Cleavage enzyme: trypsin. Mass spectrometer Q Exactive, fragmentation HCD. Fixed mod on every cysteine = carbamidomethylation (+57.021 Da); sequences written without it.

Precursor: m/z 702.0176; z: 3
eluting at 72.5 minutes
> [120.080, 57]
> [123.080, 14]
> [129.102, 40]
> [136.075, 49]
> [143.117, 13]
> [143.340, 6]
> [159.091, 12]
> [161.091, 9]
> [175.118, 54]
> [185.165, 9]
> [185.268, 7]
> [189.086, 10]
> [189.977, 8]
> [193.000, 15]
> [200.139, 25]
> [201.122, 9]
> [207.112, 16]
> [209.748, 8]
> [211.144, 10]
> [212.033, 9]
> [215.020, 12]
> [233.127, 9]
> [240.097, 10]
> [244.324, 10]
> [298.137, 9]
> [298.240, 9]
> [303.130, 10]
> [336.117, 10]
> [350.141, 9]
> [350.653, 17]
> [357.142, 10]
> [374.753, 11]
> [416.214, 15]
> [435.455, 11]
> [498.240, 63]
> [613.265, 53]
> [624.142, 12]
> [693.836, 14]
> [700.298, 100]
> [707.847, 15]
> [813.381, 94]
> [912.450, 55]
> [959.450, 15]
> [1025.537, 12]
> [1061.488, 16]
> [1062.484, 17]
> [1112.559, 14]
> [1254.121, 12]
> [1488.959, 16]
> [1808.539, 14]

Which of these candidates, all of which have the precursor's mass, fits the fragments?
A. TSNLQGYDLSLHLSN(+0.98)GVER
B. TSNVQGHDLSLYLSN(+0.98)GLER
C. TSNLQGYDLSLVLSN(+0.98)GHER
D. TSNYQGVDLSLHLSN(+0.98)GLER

The answer is C, TSNLQGYDLSLVLSN(+0.98)GHER. Series b and y, matched ions: 7 for A, 3 for B, 12 for C and 3 for D.

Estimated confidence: 0.99
Fragment assignments:
* 136.075 = Imm-Y
* 161.091 = a2
* 175.118 = y1
* 189.086 = b2
* 201.122 = int LS
* 303.130 = b3
* 336.117 = int GYD
* 350.653 = y6^2
* 416.214 = b4
* 498.240 = y4
* 613.265 = y5
* 700.298 = y6
* 813.381 = y7
* 912.450 = y8
* 1025.537 = y9
* 1061.488 = b10-18
* 1062.484 = b10-18 iso1
* 1112.559 = y10